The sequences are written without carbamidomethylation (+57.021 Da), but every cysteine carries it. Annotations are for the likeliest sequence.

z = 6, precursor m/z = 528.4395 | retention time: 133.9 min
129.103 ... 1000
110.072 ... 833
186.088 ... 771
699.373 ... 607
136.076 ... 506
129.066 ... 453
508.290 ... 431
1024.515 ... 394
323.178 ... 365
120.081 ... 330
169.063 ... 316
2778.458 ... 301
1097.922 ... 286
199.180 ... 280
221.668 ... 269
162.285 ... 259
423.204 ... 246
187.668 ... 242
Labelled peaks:
mz,ion
508.290,y4
323.178,y5++ +H
699.373,y11++
186.088,b2 +GQ
169.063,b2-NH3
110.072,imm H
120.081,imm F
136.076,imm Y
Likeliest peptide: GQLIEDVEHTFEEIKPLYEHLHAYVR
Estimated probability: 0.60
Also possible: other, probability 0.40
Observed mass: 3164.593 Da

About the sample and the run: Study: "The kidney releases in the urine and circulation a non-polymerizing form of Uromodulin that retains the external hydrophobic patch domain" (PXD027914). This sample is of Homo sapiens origin. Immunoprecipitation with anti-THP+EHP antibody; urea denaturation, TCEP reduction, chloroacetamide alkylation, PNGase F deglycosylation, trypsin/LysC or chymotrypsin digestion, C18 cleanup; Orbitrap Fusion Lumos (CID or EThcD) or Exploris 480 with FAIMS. Experimental condition: material: urine; method: Orbitrap Exploris 480, FAIMS 3 compensation voltages, 180 min gradient. Enzyme used for proteolysis: trypsin. The peptide ions were fragmented by HCD.